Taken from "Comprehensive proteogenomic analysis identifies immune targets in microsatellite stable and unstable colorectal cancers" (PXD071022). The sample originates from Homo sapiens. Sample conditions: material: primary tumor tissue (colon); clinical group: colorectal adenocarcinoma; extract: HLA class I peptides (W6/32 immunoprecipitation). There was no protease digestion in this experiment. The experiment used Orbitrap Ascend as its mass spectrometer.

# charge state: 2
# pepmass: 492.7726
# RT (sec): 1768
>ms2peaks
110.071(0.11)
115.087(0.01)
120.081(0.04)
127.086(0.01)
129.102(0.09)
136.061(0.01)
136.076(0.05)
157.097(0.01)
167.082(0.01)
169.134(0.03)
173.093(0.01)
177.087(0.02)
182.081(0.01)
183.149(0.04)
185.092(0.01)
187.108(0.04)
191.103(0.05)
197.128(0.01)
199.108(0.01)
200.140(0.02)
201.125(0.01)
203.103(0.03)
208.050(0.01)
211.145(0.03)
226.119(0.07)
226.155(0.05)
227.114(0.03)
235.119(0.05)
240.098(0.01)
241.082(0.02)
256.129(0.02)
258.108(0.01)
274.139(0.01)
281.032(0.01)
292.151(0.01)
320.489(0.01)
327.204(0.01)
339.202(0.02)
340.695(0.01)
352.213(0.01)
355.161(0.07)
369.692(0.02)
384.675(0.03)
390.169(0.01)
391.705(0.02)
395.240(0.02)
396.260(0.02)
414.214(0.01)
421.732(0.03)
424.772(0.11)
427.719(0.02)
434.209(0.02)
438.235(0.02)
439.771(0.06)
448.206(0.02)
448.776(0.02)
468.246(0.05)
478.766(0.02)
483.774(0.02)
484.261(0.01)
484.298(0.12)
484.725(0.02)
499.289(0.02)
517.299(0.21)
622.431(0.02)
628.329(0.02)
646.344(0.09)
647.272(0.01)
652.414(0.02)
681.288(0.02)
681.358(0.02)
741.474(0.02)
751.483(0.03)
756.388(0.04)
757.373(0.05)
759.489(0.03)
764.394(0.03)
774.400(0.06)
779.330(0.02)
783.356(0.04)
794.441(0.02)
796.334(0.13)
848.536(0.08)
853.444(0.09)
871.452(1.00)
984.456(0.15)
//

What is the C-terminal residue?
Alanine, written A.

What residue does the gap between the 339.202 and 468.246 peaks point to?
Difference 129.044, in line with glutamate (E) (residue mass 129.043).

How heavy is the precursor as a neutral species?
Mass (neutral) 983.531 Da, computed as (m/z − 1.00728) × 2.

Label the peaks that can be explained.
871.452: y8, 517.299: y5, 853.444: y8-H2O, 646.344: y6, 226.119: internal-PQ, 355.161: internal-PQE, 774.400: y7, 226.155: internal-PK, 757.373: y7-NH3, 191.103: y2, 468.246: b4, 183.149: a2, 756.388: y7-H2O, 211.145: b2, 203.103: internal-TT, 628.329: y6-H2O, 794.441: b7, 681.358: internal-PQEPKT, 339.202: b3, 427.719: y8-NH3^2+, 499.289: y5-H2O, 327.204: internal-PKT, 484.261: precursor-NH3^2+, 258.108: internal-QE, 292.151: y3, 185.092: internal-TT-H2O, 240.098: internal-QE-H2O, 173.093: y2-H2O, 274.139: y3-H2O

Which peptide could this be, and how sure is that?
LPQEPKTTA
Match probability: 0.99
Probably mixed in: HPVAKILHA, 2+, precursor 493.30. Ions: 227.114: y2, 235.119: b2, 652.414: y6, 751.483: y7, 759.489: b7, 848.536: y8